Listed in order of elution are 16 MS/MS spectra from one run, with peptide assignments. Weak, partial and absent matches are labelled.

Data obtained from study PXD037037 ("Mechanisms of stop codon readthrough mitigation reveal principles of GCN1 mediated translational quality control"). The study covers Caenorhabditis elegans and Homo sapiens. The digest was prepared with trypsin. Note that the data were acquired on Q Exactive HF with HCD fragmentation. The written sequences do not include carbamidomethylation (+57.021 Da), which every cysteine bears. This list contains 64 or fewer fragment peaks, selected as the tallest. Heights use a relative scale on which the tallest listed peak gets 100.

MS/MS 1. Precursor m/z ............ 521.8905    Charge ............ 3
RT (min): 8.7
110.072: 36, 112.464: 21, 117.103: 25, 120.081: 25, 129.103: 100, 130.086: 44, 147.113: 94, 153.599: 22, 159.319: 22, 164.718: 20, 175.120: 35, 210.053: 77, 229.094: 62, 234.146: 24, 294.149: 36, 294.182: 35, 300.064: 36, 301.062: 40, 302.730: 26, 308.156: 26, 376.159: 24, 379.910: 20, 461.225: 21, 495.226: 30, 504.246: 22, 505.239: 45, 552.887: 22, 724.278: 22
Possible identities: unidentified

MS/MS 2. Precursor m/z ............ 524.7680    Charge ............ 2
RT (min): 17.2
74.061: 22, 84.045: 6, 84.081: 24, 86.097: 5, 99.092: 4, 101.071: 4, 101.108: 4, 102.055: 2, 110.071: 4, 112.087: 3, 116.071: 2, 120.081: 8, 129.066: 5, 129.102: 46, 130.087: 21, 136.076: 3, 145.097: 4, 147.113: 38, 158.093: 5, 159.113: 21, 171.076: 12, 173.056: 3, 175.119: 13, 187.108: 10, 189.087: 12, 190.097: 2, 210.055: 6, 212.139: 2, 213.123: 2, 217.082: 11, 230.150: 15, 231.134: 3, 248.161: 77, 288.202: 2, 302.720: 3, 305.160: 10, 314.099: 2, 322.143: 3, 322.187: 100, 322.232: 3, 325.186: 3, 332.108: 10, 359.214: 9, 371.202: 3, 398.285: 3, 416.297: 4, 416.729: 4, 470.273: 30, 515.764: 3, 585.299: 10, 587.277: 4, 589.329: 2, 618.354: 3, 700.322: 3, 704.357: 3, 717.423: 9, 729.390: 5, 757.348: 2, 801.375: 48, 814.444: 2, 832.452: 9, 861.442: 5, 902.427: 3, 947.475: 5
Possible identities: unknown

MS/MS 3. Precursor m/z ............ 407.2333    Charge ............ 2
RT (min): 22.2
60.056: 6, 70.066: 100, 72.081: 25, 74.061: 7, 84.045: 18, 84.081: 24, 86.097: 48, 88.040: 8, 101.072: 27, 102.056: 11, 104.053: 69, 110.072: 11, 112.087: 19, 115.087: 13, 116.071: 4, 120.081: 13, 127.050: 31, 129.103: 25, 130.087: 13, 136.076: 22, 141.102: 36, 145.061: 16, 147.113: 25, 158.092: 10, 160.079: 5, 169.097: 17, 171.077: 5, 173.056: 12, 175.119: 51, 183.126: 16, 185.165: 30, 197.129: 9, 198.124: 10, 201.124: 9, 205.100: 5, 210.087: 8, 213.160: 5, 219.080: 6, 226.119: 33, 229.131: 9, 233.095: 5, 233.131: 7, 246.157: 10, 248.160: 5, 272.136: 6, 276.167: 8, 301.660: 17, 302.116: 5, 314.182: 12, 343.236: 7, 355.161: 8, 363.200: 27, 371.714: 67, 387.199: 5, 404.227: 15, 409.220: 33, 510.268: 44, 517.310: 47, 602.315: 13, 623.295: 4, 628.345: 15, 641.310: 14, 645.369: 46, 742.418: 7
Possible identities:
  APQLQTR, highly likely
Share of listed intensity explained: 50%
Cleavages seen: 6 of 6
Assigned peaks: 175.119 -> y1, 276.167 -> y2, 404.227 -> y3, 517.310 -> y4, 645.369 -> y5, 742.418 -> y6, 371.714 -> y6++, 169.097 -> b2, 158.092 -> y1-NH3, 387.199 -> y3-NH3, 628.345 -> y5-NH3, 314.182 -> y5-H2O++, 363.200 -> y6-NH3++, 141.102 -> a2, 198.124 -> int PQ-CO, 226.119 -> int PQ, 70.066 -> imm. P, 74.061 -> imm. T, 84.045 -> imm. Q-NH3, 86.097 -> imm. L/I, 101.072 -> imm. Q, 112.087 -> imm. R-NH3

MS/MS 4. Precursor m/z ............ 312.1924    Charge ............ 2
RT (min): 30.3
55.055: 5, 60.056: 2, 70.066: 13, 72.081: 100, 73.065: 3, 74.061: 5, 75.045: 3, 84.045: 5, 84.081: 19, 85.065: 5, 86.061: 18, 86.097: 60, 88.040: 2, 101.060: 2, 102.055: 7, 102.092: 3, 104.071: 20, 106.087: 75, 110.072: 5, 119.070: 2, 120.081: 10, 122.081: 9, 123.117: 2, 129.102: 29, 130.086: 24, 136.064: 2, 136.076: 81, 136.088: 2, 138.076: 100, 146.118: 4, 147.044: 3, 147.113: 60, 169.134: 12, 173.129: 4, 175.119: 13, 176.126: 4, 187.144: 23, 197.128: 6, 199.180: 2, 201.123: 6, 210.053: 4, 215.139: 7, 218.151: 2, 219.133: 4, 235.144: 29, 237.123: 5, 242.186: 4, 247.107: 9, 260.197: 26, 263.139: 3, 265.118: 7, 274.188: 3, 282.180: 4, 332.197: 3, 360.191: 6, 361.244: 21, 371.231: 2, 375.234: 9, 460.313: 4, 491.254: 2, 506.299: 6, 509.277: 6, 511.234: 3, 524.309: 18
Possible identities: no peptide assigned

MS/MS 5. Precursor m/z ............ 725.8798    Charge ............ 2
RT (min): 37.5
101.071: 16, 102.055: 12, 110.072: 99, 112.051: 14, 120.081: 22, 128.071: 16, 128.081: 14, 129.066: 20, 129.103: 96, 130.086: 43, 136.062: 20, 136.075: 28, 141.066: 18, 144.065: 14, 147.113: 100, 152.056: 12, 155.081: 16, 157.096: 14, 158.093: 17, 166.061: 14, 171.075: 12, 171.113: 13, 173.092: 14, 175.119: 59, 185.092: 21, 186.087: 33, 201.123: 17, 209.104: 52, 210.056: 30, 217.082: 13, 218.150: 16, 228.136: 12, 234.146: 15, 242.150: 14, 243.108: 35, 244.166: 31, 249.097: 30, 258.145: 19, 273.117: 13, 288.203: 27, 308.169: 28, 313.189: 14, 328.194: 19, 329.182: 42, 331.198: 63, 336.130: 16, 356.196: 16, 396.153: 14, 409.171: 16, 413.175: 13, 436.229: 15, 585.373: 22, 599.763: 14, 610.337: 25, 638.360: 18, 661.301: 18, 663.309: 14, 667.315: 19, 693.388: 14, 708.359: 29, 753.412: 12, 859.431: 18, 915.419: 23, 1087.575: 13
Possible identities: unknown

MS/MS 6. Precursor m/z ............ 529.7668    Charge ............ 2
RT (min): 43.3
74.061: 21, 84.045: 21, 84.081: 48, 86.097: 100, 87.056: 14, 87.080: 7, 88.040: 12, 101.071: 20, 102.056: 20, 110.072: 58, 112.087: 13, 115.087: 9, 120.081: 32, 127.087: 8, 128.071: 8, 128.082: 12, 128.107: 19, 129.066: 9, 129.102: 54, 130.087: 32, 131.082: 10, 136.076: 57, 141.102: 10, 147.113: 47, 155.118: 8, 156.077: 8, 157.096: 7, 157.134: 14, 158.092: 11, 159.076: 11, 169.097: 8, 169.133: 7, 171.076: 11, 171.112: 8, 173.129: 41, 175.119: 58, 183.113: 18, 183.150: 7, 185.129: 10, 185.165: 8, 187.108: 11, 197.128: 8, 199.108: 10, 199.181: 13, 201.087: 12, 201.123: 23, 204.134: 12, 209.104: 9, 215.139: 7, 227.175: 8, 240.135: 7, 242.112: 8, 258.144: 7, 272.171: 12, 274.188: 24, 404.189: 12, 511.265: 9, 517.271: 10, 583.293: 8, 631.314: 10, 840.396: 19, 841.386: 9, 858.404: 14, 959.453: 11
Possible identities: no reliable match

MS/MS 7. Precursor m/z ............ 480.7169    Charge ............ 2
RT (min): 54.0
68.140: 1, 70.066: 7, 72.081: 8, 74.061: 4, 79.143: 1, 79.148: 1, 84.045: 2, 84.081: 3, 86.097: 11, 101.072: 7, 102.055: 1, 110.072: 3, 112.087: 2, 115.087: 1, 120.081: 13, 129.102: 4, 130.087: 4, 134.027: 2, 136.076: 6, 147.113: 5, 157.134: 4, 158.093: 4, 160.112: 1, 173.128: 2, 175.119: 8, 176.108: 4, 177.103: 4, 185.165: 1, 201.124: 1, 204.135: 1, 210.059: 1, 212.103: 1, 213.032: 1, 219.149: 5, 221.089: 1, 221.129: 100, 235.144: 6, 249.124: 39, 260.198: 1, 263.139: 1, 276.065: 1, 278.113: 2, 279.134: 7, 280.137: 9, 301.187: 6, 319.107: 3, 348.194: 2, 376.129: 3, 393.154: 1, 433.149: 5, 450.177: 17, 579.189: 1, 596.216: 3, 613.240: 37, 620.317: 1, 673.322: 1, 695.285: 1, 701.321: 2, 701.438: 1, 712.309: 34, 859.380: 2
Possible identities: none found

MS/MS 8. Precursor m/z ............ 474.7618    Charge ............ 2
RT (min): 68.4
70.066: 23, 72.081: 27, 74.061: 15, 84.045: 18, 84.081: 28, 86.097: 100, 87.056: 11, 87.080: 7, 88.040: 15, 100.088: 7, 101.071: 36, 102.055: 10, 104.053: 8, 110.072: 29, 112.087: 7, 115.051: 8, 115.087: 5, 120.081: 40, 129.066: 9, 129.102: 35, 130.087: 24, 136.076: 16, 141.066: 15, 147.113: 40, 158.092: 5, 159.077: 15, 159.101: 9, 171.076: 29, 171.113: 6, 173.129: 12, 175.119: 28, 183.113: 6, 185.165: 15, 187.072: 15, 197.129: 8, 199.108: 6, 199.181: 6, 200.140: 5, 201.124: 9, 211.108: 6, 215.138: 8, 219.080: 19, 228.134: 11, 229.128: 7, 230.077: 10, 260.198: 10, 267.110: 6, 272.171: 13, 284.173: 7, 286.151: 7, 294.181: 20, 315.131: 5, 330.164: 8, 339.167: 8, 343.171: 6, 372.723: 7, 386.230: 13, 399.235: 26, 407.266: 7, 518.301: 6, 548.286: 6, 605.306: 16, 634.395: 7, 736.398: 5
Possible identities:
  ADQVQIFK, more likely than not
Assigned peaks: 147.113 -> y1, 294.181 -> y2, 407.266 -> y3, 634.395 -> y5, 187.072 -> b2, 315.131 -> b3, 129.102 -> y1-H2O, 130.087 -> y1-NH3, 518.301 -> y4-NH3, 159.077 -> a2, 72.081 -> imm. V, 84.045 -> imm. Q-NH3, 84.081 -> imm. K-NH3, 86.097 -> imm. L/I, 88.040 -> imm. D, 101.071 -> imm. Q, 120.081 -> imm. F

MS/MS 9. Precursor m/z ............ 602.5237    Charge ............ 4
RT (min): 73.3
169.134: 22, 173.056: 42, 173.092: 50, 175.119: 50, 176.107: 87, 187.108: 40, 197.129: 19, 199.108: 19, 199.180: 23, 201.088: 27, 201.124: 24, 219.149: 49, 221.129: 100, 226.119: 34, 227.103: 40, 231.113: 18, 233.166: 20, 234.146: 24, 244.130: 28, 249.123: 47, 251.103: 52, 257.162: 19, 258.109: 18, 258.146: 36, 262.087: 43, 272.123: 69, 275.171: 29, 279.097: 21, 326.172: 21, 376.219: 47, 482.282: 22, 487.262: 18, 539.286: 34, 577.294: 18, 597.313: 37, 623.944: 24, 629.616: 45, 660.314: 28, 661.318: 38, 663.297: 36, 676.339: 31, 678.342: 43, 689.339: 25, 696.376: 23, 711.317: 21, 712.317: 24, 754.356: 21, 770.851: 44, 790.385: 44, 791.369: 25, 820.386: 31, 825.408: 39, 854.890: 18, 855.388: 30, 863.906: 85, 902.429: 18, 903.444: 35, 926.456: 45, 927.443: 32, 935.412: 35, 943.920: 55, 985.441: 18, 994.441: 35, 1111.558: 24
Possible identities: no reliable match

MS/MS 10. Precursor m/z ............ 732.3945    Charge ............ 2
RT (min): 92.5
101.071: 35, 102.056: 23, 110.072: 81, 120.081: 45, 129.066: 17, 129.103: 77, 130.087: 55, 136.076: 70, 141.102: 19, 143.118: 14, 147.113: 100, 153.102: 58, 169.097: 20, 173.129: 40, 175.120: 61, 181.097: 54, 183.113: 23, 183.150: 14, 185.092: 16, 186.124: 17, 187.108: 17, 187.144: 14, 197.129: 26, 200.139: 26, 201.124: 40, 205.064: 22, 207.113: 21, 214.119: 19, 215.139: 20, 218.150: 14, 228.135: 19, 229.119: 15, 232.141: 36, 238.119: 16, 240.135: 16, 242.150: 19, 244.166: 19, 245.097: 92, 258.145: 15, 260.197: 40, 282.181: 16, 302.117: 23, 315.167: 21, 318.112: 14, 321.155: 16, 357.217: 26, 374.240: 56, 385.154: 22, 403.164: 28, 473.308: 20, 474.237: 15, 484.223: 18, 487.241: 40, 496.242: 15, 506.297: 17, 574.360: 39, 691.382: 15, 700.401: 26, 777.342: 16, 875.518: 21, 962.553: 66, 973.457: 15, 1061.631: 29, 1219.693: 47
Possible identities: no reliable match

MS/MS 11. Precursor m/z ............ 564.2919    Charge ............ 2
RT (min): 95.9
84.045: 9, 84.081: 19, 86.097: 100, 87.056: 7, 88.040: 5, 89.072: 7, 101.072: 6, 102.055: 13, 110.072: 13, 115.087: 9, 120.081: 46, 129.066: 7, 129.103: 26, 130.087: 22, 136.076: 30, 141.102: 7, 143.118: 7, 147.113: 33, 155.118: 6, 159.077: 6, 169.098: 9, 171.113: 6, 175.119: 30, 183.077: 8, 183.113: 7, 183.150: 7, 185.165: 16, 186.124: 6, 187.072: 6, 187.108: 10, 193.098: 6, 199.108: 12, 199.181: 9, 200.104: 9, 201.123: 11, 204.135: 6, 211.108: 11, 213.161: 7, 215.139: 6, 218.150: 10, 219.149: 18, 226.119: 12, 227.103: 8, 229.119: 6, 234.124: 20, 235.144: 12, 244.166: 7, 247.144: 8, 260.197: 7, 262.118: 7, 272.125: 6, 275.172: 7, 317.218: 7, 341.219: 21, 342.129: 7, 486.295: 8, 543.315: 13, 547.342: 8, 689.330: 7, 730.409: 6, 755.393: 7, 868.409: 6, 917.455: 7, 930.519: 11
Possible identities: no confident match

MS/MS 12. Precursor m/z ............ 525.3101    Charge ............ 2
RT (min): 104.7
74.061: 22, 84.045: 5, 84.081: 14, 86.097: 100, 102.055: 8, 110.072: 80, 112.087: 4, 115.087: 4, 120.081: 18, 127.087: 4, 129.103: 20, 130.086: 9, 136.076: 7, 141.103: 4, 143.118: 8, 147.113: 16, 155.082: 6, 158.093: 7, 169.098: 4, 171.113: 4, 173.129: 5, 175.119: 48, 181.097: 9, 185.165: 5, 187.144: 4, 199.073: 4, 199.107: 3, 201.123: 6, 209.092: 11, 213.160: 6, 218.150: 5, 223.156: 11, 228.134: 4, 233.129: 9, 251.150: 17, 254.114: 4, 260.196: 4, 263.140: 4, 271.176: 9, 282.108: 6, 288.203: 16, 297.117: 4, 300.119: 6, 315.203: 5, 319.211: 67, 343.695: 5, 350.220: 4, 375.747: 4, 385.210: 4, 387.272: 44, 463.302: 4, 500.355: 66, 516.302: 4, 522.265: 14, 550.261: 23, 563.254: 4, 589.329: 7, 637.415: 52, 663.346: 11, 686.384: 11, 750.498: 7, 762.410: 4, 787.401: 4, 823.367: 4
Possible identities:
  KSVFNSVLR, less likely
Assigned peaks: 175.119 -> y1, 288.203 -> y2, 387.272 -> y3, 315.203 -> b3, 663.346 -> b6, 762.410 -> b7, 158.093 -> y1-NH3, 271.176 -> y2-NH3, 199.107 -> b2-NH3, 516.302 -> precursor-H2O++, 84.081 -> imm. K-NH3, 86.097 -> imm. L/I, 112.087 -> imm. R-NH3, 120.081 -> imm. F

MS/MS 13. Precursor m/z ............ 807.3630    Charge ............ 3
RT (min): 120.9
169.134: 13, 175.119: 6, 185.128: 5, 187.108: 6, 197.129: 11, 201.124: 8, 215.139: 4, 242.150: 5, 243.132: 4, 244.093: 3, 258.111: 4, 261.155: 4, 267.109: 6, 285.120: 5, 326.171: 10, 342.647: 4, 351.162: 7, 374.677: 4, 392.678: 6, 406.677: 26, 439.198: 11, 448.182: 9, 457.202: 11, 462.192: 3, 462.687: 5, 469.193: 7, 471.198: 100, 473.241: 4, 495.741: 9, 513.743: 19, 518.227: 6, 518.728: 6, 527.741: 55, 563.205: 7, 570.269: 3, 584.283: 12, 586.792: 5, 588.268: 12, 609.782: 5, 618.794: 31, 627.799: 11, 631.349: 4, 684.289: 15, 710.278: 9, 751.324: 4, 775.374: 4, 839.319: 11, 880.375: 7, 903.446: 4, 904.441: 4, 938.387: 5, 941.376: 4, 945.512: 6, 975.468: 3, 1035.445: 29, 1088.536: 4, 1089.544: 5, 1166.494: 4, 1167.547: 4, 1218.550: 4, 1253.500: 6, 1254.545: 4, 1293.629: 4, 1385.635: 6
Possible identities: no reliable match

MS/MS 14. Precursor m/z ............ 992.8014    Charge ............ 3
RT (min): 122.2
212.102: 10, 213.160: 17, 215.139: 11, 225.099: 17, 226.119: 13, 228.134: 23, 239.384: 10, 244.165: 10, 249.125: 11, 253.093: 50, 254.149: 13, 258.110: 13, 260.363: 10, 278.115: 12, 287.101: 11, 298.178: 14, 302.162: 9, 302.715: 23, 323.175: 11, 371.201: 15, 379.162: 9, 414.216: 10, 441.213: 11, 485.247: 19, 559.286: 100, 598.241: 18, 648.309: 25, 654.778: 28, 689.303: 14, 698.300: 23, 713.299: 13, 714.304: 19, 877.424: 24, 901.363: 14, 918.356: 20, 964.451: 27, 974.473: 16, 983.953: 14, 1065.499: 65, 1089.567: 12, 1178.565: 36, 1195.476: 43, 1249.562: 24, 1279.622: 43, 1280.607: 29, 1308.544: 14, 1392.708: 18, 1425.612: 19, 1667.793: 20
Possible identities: none found

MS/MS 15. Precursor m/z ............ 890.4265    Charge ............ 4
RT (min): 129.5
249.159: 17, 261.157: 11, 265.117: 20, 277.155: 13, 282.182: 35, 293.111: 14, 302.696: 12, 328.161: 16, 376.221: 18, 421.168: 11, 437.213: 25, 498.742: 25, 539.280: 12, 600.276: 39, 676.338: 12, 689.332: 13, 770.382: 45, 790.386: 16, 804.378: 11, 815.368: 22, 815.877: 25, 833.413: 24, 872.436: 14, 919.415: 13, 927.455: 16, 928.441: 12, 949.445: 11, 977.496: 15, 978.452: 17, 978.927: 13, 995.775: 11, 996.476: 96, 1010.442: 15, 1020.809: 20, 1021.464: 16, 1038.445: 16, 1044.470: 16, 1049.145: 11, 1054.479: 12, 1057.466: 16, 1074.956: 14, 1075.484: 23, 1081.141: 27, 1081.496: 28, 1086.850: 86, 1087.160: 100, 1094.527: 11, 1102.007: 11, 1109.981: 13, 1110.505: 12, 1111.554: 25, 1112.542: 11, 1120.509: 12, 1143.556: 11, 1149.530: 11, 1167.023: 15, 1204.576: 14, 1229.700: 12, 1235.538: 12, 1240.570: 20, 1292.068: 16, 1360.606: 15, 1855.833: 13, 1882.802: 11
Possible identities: no reliable match

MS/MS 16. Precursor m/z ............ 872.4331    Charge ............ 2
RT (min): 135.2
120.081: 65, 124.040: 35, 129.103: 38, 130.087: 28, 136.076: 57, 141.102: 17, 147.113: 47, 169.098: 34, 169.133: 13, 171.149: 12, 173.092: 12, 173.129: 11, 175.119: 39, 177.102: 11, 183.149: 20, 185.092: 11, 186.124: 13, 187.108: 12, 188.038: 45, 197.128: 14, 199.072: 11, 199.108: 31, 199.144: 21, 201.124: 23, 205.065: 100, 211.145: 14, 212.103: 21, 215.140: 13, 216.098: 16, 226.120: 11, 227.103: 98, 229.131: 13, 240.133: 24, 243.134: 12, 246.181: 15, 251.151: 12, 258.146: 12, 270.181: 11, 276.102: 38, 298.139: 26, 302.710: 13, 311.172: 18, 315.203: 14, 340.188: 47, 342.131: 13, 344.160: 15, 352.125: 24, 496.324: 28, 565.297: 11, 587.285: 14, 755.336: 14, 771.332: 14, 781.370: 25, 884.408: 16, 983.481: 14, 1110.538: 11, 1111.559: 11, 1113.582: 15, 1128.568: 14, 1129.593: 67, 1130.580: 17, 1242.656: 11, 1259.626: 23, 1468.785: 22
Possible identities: no confident match